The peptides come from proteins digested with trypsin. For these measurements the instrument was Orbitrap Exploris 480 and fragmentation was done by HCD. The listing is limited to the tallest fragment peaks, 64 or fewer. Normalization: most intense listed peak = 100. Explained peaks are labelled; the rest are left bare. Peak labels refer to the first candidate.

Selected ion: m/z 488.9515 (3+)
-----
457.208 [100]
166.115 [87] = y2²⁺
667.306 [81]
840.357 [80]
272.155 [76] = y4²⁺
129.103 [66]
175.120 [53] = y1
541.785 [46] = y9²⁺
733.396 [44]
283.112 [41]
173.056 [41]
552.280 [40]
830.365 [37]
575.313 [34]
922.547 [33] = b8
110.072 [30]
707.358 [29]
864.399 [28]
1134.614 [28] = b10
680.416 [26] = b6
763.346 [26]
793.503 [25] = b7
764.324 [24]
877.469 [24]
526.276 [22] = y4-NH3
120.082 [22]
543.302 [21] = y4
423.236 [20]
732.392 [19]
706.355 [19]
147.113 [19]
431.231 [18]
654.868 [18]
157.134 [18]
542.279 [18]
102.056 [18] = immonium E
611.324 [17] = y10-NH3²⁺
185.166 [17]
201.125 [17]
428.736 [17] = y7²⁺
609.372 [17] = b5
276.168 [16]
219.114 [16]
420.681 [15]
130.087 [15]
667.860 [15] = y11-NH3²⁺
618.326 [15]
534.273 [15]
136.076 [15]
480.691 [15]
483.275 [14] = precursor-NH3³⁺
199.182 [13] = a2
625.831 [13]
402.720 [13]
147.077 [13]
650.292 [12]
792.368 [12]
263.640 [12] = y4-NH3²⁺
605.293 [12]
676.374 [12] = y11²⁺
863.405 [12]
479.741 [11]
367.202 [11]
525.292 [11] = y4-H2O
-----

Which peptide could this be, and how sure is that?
{"LLRPEALEPDRR": "99%"}

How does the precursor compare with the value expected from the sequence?
Calculated m/z 488.9476 implies an error of +8.1 ppm.

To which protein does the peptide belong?
Glycosyltransferase family 1 protein (C3Y92_03650, A0A4P6HHW9, Solidesulfovibrio carbinolicus), residues 490 to 501.